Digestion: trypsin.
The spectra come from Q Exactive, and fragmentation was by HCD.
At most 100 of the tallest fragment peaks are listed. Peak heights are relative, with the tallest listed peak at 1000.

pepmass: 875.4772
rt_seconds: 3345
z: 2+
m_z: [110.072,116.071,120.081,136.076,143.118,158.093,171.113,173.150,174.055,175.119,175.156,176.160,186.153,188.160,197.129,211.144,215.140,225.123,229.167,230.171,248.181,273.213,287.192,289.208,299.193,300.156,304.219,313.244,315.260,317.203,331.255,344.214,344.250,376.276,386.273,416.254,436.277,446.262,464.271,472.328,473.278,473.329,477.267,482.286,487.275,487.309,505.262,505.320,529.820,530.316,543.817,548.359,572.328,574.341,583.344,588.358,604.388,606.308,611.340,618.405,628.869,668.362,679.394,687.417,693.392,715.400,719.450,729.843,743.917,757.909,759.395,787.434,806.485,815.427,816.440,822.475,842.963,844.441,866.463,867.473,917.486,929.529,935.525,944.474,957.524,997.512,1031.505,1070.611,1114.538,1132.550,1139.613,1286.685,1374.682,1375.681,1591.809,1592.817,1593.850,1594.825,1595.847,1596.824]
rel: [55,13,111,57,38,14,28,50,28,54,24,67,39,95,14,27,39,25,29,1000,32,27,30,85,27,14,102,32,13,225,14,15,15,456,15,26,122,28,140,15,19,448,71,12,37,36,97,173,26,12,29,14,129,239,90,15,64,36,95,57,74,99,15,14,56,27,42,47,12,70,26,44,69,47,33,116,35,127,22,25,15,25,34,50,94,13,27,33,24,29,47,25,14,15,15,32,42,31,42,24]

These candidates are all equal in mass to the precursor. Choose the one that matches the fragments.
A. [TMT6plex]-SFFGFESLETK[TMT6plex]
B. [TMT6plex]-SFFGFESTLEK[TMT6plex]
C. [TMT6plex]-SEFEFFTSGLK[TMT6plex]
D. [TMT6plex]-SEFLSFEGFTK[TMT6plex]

The answer is [TMT6plex]-SFFGFESTLEK[TMT6plex], option B. The matched b and y ions number 14 for A, 17 for B, 3 for C and 4 for D.

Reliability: very high, 99%
Ion assignments:
- y1, 376.276
- y2, 505.320
- y3, 618.405
- y4, 719.450
- y5, 806.485
- y6, 935.525
- y8, 1139.613
- y9, 1286.685
- b1, 317.203
- b2, 464.271
- b3, 611.340
- b4, 668.362
- b5, 815.427
- b6, 944.474
- b7, 1031.505
- b8, 1132.550
- b10, 1374.682
- y2-H2O, 487.309
- b2-H2O, 446.262
- b8-H2O, 1114.538
- a1, 289.208
- a2, 436.277
- a3, 583.344
- a5, 787.434
- F immonium, 120.081
- cleaved tag, 230.171
- b10 isotope, 1375.681